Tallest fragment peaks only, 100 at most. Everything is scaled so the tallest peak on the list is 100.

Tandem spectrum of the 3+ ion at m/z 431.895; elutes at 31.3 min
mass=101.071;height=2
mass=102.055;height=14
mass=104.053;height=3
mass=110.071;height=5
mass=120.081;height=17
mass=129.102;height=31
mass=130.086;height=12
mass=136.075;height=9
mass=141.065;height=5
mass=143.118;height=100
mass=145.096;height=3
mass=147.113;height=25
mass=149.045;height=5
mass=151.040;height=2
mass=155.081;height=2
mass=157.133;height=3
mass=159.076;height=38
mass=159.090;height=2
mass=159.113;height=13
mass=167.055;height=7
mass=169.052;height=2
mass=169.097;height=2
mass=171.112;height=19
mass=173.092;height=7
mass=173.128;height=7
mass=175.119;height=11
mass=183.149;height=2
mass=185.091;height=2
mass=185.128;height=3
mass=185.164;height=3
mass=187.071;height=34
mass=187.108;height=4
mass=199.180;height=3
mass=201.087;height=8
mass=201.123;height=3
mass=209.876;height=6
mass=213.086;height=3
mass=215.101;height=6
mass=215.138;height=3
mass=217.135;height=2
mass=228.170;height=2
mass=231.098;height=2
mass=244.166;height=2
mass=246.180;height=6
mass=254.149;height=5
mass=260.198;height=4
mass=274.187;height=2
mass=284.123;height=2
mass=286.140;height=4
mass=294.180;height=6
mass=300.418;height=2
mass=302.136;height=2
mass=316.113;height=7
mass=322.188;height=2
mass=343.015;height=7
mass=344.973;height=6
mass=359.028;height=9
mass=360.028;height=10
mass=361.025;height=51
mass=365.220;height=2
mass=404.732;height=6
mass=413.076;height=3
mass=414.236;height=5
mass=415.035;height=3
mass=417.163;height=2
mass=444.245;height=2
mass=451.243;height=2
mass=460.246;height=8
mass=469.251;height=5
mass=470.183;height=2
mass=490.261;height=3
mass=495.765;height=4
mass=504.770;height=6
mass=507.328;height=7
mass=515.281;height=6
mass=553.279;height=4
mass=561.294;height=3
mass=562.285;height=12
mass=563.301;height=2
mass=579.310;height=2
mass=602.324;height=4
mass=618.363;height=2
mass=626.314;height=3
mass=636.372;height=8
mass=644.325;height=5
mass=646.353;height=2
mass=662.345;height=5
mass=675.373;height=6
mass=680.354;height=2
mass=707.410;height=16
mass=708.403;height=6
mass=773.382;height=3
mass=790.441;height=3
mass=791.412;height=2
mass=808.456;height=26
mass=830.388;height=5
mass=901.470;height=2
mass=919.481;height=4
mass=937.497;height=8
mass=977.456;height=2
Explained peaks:
y1 +K: 147.113
y2 +F: 294.180
y3 +A: 365.220
y4 +K(me): 507.328
y5 +E: 636.372
y6 +A: 707.410
y7 +T: 808.456
y7(2+): 404.732
y8 +E: 937.497
y8(2+): 469.251
y9(2+) +A: 504.770
y10(2+) +D: 562.285
b2 +AV: 171.112
b3 +D: 286.140
y1-18: 129.102
y1-17: 130.086
y5-18: 618.363
y7-18: 790.441
y8-18: 919.481
y8-18(2+): 460.246
y9-18(2+): 495.765
y10-18(2+): 553.279
a2: 143.118
int. TA-28: 145.096
int. TA-18: 155.081
int. DA-28: 159.076
int. TA: 173.092
int. DA: 187.071
int. VD-28: 187.108
int. AE: 201.087
int. ET-18: 213.086
int. VD: 215.101
int. ET: 231.098
int. AET-18: 284.123
int. AET: 302.136
int. DAE: 316.113
int. AEK(me)A: 414.236
int. DAET: 417.163
int. TAEK(me): 444.245
E immonium: 102.055
F immonium: 120.081
Best match: AVDAETAEK(me)AFK - strong, 85%
Calculated monoisotopic mass: 1292.6612 Da
Share of listed intensity explained: 63%
Bonds covered: 10 of 11
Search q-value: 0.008
Organism: Streptococcus sp.
Neutral mass: 1292.663 Da
Order taken from the database: A1-V2

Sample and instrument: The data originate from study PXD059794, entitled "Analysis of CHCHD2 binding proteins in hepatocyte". Origin (species): Mus musculus. Sample details: material: primary hepatocytes; genotype: overexpression of human CHCHD2 (adenovirus); extract: co-immunoprecipitation eluate. The proteins were cleaved with trypsin. The mass spectrometer was Q Exactive HF.